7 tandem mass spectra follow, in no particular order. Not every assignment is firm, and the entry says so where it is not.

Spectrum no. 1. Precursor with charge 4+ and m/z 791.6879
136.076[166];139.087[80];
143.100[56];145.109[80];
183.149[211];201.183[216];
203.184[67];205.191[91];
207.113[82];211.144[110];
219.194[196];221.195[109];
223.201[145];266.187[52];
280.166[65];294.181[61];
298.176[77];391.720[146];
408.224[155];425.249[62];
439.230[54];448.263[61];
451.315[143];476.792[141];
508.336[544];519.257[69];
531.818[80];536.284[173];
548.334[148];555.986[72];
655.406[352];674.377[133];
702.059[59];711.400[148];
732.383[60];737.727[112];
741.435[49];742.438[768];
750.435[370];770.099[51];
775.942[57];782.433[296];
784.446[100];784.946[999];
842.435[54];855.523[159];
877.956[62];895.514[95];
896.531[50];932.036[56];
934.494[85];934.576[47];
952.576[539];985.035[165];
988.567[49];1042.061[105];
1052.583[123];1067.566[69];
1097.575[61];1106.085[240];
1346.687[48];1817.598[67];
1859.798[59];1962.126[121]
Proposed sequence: [iTRAQ8plex]-GSVYALGDK[iTRAQ8plex]C[Carbamidomethyl]P[Oxidation]PVNQPLSFGK[iTRAQ8plex] with an M+1 precursor (prob. 50%) / [iTRAQ8plex]-GSVYALGDK[iTRAQ8plex]C[Carbamidomethyl]PP[Oxidation]VNQPLSFGK[iTRAQ8plex] with an M+1 precursor (prob. 45%)
These differ only in where the modification sits.
Marked peaks under the best match:
136.076[166] immonium Y;139.087[80] ?;
143.100[56] ?;145.109[80] ?;
183.149[211] internal-PL-28;201.183[216] ?;
203.184[67] ?;205.191[91] ?;
207.113[82] ?;211.144[110] internal-PL;
219.194[196] ?;221.195[109] ?;
223.201[145] ?;266.187[52] ?;
280.166[65] internal-PLS-18;294.181[61] ?;
298.176[77] internal-PLS;391.720[146] ?;
408.224[155] ?;425.249[62] ?;
439.230[54] internal-PVNQ;448.263[61] ?;
451.315[143] y1;476.792[141] y6(2+);
508.336[544] y2;519.257[69] ?;
531.818[80] y7-18(2+);536.284[173] internal-PVNQP;
548.334[148] b3;555.986[72] ?;
655.406[352] y3;674.377[133] ?;
702.059[59] ?;711.400[148] b4;
732.383[60] ?;737.727[112] ?;
741.435[49] b9-18(2+);742.438[768] y4;
750.435[370] b9(2+);770.099[51] ?;
775.942[57] ?;782.433[296] b5;
784.446[100] ?;784.946[999] ?;
842.435[54] ?;855.523[159] y5;
877.956[62] ?;895.514[95] b6;
896.531[50] b6 M+1;932.036[56] ?;
934.494[85] ?;934.576[47] ?;
952.576[539] ?;985.035[165] b13(2+);
988.567[49] ?;1042.061[105] b14(2+);
1052.583[123] ?;1067.566[69] b8;
1097.575[61] b15-17(2+);1106.085[240] b15(2+);
1346.687[48] ?;1817.598[67] ?;
1859.798[59] ?;1962.126[121] ?

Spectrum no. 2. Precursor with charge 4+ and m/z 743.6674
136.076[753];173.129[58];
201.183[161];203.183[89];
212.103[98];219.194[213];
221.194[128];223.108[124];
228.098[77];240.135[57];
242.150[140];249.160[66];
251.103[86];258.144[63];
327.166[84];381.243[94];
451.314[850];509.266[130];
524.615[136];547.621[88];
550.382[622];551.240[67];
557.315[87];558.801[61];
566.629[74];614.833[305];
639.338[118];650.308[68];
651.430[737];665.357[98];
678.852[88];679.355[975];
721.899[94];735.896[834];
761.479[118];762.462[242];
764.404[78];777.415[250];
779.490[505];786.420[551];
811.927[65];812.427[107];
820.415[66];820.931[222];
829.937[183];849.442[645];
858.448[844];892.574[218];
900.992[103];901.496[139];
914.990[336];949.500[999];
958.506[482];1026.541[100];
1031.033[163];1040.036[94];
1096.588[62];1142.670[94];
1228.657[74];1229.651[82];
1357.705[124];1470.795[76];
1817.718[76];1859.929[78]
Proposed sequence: [iTRAQ8plex]-YRVGGYIDEITSGISYLQTVK[iTRAQ8plex] with an M+1 precursor (prob. 99%)
Theoretical neutral mass: 2969.6323 Da
Marked peaks:
136.076[753] immonium Y;173.129[58] ?;
201.183[161] ?;203.183[89] ?;
212.103[98] ?;219.194[213] ?;
221.194[128] ?;223.108[124] internal-SY-28;
228.098[77] ?;240.135[57] internal-SGI-18;
242.150[140] internal-LQ;249.160[66] ?;
251.103[86] internal-SY;258.144[63] internal-SGI;
327.166[84] ?;381.243[94] y4-18(2+);
451.314[850] y1;509.266[130] ?;
524.615[136] ?;547.621[88] ?;
550.382[622] y2;551.240[67] ?;
557.315[87] b7(2+);558.801[61] ?;
566.629[74] ?;614.833[305] b8(2+);
639.338[118] ?;650.308[68] ?;
651.430[737] y3;665.357[98] ?;
678.852[88] ?;679.355[975] b9(2+);
721.899[94] ?;735.896[834] b10(2+);
761.479[118] y4-18;762.462[242] b4-18;
764.404[78] ?;777.415[250] b11-18(2+);
779.490[505] y4;786.420[551] b11(2+);
811.927[65] ?;812.427[107] ?;
820.415[66] ?;820.931[222] b12-18(2+);
829.937[183] b12(2+);849.442[645] b13-18(2+);
858.448[844] b13(2+);892.574[218] y5;
900.992[103] ?;901.496[139] ?;
914.990[336] b14(2+);949.500[999] b15-18(2+);
958.506[482] b15(2+);1026.541[100] ?;
1031.033[163] b16-18(2+);1040.036[94] b16(2+);
1096.588[62] b17(2+);1142.670[94] y7;
1228.657[74] b8;1229.651[82] b8 M+1;
1357.705[124] b9;1470.795[76] b10;
1817.718[76] ?;1859.929[78] ?

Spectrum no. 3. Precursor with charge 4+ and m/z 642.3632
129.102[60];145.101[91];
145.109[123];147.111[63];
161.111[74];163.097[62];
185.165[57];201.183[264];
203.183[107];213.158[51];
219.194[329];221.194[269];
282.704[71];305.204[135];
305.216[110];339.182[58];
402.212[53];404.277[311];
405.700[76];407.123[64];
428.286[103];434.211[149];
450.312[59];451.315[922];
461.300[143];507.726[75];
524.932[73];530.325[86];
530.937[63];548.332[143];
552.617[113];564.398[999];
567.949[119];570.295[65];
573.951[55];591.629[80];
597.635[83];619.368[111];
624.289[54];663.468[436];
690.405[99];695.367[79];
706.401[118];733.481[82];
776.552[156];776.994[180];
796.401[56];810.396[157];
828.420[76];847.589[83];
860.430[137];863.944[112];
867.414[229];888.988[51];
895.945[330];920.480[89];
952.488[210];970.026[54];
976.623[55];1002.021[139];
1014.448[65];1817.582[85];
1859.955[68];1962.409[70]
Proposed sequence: [iTRAQ8plex]-VGSM[Oxidation]DGM[Oxidation]SGK[iTRAQ8plex]EALVLK[iTRAQ8plex] (prob. 99%)
Theoretical neutral mass: 2565.4274 Da
Error: -1.5 ppm
Marked peaks:
129.102[60] ?;145.101[91] ?;
145.109[123] ?;147.111[63] ?;
161.111[74] ?;163.097[62] ?;
185.165[57] internal-LV-28;201.183[264] ?;
203.183[107] ?;213.158[51] internal-LV;
219.194[329] ?;221.194[269] ?;
282.704[71] y2(2+);305.204[135] ?;
305.216[110] whole tag;339.182[58] ?;
402.212[53] ?;404.277[311] b1;
405.700[76] ?;407.123[64] internal-GSM[Oxidation]D;
428.286[103] ?;434.211[149] ?;
450.312[59] ?;451.315[922] y1;
461.300[143] b2;507.726[75] ?;
524.932[73] ?;530.325[86] b3-18;
530.937[63] ?;548.332[143] b3;
552.617[113] ?;564.398[999] y2;
567.949[119] ?;570.295[65] ?;
573.951[55] ?;591.629[80] ?;
597.635[83] ?;619.368[111] internal-GK[iTRAQ8plex]E;
624.289[54] ?;663.468[436] y3;
690.405[99] internal-GK[iTRAQ8plex]EA;695.367[79] b4;
706.401[118] internal-SGK[iTRAQ8plex]E;733.481[82] y8(2+);
776.552[156] y4;776.994[180] y9(2+);
796.401[56] ?;810.396[157] b5;
828.420[76] ?;847.589[83] y5;
860.430[137] b11(2+);863.944[112] ?;
867.414[229] b6;888.988[51] ?;
895.945[330] b12(2+);920.480[89] ?;
952.488[210] b13(2+);970.026[54] ?;
976.623[55] y6;1002.021[139] b14(2+);
1014.448[65] b7;1817.582[85] ?;
1859.955[68] ?;1962.409[70] ?

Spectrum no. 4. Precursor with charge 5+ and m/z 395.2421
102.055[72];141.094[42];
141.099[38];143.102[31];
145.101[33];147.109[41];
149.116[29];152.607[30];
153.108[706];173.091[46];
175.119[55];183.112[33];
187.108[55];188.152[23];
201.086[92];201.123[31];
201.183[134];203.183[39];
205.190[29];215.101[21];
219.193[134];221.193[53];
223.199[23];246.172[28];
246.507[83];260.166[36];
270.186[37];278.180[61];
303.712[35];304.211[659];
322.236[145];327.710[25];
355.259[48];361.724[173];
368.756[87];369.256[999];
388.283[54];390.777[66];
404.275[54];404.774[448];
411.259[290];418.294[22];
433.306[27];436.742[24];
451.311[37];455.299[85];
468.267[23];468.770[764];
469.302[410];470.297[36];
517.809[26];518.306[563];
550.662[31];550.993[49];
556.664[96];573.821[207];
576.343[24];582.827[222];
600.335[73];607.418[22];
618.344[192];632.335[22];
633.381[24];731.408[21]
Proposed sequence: [iTRAQ8plex]-K[iTRAQ8plex]AEVDVDK[iTRAQ8plex]R (prob. 99%)
Theoretical neutral mass: 1971.1881 Da
Error: -7.1 ppm
Marked peaks:
102.055[72] immonium E;141.094[42] ?;
141.099[38] ?;143.102[31] ?;
145.101[33] ?;147.109[41] ?;
149.116[29] ?;152.607[30] ?;
153.108[706] ?;173.091[46] internal-AE-28;
175.119[55] y1;183.112[33] ?;
187.108[55] internal-VD-28;188.152[23] ?;
201.086[92] internal-AE;201.123[31] ?;
201.183[134] ?;203.183[39] ?;
205.190[29] ?;215.101[21] internal-VD;
219.193[134] ?;221.193[53] ?;
223.199[23] ?;246.172[28] ?;
246.507[83] ?;260.166[36] ?;
270.186[37] ?;278.180[61] ?;
303.712[35] ?;304.211[659] y2(2+);
322.236[145] ?;327.710[25] ?;
355.259[48] ?;361.724[173] y3(2+);
368.756[87] ?;369.256[999] b1(2+);
388.283[54] ?;390.777[66] ?;
404.275[54] ?;404.774[448] b2(2+);
411.259[290] y4(2+);418.294[22] ?;
433.306[27] ?;436.742[24] ?;
451.311[37] ?;455.299[85] ?;
468.267[23] ?;468.770[764] y5(2+);
469.302[410] b3(2+);470.297[36] ?;
517.809[26] ?;518.306[563] y6(2+);
550.662[31] ?;550.993[49] ?;
556.664[96] ?;573.821[207] y7-18(2+);
576.343[24] b5(2+);582.827[222] y7(2+);
600.335[73] ?;607.418[22] y2;
618.344[192] y8(2+);632.335[22] ?;
633.381[24] ?;731.408[21] ?

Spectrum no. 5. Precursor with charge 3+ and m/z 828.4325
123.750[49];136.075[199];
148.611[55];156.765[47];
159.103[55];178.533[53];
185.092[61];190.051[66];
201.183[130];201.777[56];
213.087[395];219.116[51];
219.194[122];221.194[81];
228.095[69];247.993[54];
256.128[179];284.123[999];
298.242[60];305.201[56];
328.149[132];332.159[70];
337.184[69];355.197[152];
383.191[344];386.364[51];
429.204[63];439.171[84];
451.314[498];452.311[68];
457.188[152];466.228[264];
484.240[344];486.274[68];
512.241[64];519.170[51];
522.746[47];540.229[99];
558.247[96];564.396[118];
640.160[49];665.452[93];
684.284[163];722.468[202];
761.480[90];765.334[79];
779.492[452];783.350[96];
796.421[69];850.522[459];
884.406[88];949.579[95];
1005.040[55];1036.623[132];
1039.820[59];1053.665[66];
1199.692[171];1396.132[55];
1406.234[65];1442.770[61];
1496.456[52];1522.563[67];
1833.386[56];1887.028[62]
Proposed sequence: [iTRAQ8plex]-DFEY[Phospho]AK[iTRAQ8plex]MMGGTIK[iTRAQ8plex] (prob. 99%)
Theoretical neutral mass: 2482.2769 Da
Error: -0.5 ppm
Marked peaks:
123.750[49] ?;136.075[199] immonium Y;
148.611[55] ?;156.765[47] ?;
159.103[55] ?;178.533[53] ?;
185.092[61] ?;190.051[66] ?;
201.183[130] ?;201.777[56] ?;
213.087[395] ?;219.116[51] ?;
219.194[122] ?;221.194[81] ?;
228.095[69] ?;247.993[54] ?;
256.128[179] ?;284.123[999] ?;
298.242[60] ?;305.201[56] ?;
328.149[132] ?;332.159[70] ?;
337.184[69] ?;355.197[152] ?;
383.191[344] ?;386.364[51] ?;
429.204[63] ?;439.171[84] ?;
451.314[498] y1;452.311[68] y1 M+1;
457.188[152] ?;466.228[264] ?;
484.240[344] ?;486.274[68] ?;
512.241[64] ?;519.170[51] ?;
522.746[47] ?;540.229[99] ?;
558.247[96] ?;564.396[118] y2;
640.160[49] ?;665.452[93] y3;
684.284[163] ?;722.468[202] y4;
761.480[90] y5-18;765.334[79] ?;
779.492[452] y5;783.350[96] ?;
796.421[69] ?;850.522[459] ?;
884.406[88] ?;949.579[95] ?;
1005.040[55] ?;1036.623[132] ?;
1039.820[59] ?;1053.665[66] ?;
1199.692[171] ?;1396.132[55] ?;
1406.234[65] ?;1442.770[61] b6;
1496.456[52] ?;1522.563[67] ?;
1833.386[56] ?;1887.028[62] ?

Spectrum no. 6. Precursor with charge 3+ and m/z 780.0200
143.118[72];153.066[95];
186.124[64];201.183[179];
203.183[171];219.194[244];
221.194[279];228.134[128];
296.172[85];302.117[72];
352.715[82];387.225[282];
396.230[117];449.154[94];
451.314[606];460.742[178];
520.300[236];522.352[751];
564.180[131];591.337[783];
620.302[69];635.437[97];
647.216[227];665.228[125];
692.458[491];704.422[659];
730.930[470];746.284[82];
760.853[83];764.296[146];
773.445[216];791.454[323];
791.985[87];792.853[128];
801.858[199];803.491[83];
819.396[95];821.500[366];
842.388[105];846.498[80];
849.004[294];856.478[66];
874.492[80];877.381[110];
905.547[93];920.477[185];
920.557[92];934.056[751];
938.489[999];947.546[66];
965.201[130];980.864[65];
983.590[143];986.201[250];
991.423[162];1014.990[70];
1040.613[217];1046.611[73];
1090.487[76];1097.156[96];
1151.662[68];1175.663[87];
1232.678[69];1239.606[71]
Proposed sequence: none found

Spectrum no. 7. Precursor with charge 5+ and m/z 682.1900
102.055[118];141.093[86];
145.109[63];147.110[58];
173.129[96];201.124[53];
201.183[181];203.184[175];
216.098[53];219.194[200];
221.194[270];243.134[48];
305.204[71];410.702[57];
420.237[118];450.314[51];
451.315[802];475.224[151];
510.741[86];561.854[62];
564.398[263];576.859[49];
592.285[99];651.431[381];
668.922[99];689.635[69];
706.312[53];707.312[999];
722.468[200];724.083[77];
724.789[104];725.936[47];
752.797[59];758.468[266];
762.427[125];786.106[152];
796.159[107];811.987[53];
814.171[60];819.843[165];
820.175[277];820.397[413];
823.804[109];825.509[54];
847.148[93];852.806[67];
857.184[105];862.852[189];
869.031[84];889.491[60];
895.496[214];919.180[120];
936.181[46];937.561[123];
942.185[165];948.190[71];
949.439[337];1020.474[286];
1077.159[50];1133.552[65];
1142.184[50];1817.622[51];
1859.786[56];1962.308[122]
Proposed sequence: [iTRAQ8plex]-DGDDLEALTAK[iTRAQ8plex]K[iTRAQ8plex]DALSQASLK[iTRAQ8plex] with an M+1 precursor (prob. 95%)
Theoretical neutral mass: 3404.9437 Da
Marked peaks:
102.055[118] immonium E;141.093[86] ?;
145.109[63] ?;147.110[58] ?;
173.129[96] internal-LS-28;201.124[53] internal-LS;
201.183[181] ?;203.184[175] ?;
216.098[53] internal-SQ;219.194[200] ?;
221.194[270] ?;243.134[48] internal-LE;
305.204[71] ?;410.702[57] ?;
420.237[118] b1;450.314[51] ?;
451.315[802] y1;475.224[151] ?;
510.741[86] ?;561.854[62] ?;
564.398[263] y2;576.859[49] ?;
592.285[99] b3;651.431[381] y3;
668.922[99] ?;689.635[69] ?;
706.312[53] ?;707.312[999] b4;
722.468[200] y4;724.083[77] b12(3+);
724.789[104] y12(3+);725.936[47] ?;
752.797[59] ?;758.468[266] y13(3+);
762.427[125] b13(3+);786.106[152] b14(3+);
796.159[107] y14(3+);811.987[53] ?;
814.171[60] ?;819.843[165] y15(3+);
820.175[277] y15(3+) M+1;820.397[413] b5;
823.804[109] b15(3+);825.509[54] ?;
847.148[93] ?;852.806[67] b16(3+);
857.184[105] ?;862.852[189] y16(3+);
869.031[84] ?;889.491[60] ?;
895.496[214] b17(3+);919.180[120] b18(3+);
936.181[46] ?;937.561[123] y6;
942.185[165] ?;948.190[71] b19(3+);
949.439[337] b6;1020.474[286] b7;
1077.159[50] ?;1133.552[65] b8;
1142.184[50] ?;1817.622[51] ?;
1859.786[56] ?;1962.308[122] ?

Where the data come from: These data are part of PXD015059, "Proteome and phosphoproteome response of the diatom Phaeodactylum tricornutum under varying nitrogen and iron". The material is from Phaeodactylum tricornutum. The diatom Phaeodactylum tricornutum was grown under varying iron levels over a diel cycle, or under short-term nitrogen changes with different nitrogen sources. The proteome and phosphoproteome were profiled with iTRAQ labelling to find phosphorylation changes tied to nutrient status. Analysis was carried out on LTQ Orbitrap Velos.